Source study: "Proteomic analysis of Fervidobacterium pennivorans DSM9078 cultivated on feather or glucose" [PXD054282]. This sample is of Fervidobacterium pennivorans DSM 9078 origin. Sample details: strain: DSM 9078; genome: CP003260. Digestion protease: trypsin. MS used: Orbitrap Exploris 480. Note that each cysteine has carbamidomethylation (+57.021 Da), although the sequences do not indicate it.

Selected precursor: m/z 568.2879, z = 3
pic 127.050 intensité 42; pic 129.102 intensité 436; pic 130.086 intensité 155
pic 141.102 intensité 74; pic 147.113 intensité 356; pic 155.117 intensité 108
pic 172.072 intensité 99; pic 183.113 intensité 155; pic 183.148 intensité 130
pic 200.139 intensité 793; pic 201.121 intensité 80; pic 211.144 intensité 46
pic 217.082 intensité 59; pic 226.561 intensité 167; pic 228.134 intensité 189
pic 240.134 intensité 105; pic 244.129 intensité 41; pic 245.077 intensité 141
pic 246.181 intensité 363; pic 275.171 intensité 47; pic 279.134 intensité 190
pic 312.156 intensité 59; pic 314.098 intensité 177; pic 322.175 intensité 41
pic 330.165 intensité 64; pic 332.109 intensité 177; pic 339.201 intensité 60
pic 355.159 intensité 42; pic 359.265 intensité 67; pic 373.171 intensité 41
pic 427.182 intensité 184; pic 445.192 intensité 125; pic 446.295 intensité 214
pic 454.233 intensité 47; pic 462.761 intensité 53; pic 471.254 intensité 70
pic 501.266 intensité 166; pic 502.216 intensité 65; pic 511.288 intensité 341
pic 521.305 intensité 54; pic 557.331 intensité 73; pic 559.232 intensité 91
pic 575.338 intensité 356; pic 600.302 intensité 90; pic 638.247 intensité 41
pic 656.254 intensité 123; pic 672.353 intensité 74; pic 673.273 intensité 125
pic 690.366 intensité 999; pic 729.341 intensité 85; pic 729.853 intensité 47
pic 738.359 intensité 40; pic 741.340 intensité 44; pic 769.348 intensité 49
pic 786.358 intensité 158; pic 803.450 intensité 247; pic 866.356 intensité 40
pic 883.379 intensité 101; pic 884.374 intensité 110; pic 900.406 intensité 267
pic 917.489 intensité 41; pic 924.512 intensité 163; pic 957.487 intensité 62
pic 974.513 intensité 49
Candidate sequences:
* NIKDEEGNIDESIVK | 0.99
Modified residues: none
Chemical formula: C71H119N19O29
Theoretical neutral mass: 1701.8421 Da
Error: -0.1 ppm
Backbone bonds with an ion: 12 of 14
From protein: Serine hydroxymethyltransferase (glyA, H9UAC1)
Location: 388-402
Observed mass: 1701.842 Da
Residues the ladder does not order: N1-I2, K3-D4
Ions assigned: 147.113: y1+ | 246.181: y2+ | 359.265: y3+ | 446.295: y4+ | 575.338: y5+ | 690.366: y6+ | 803.450: y7+ | 917.489: y8+ | 974.513: y9+ | 738.359: y13++ | 228.134: b2+ | 471.254: b4+ | 600.302: b5+ | 729.341: b6+ | 786.358: b7+ | 900.406: b8+ | 129.102: y1-H2O+ | 130.086: y1-NH3+ | 557.331: y5-H2O+ | 672.353: y6-H2O+ | 957.487: y9-NH3+ | 729.853: y13-NH3++ | 339.201: b3-NH3+ | 454.233: b4-NH3+ | 883.379: b8-NH3+ | 200.139: a2+ | 172.072: int. GN | 183.113: int. SI-H2O | 201.121: int. SI | 217.082: int. ES | 244.129: int. KD | 245.077: int. DE | 312.156: int. ESI-H2O | 314.098: int. DES-H2O | 330.165: int. ESI | 332.109: int. DES | 355.159: int. KDE-H2O | 373.171: int. KDE | 445.192: int. IDES | 502.216: int. KDEE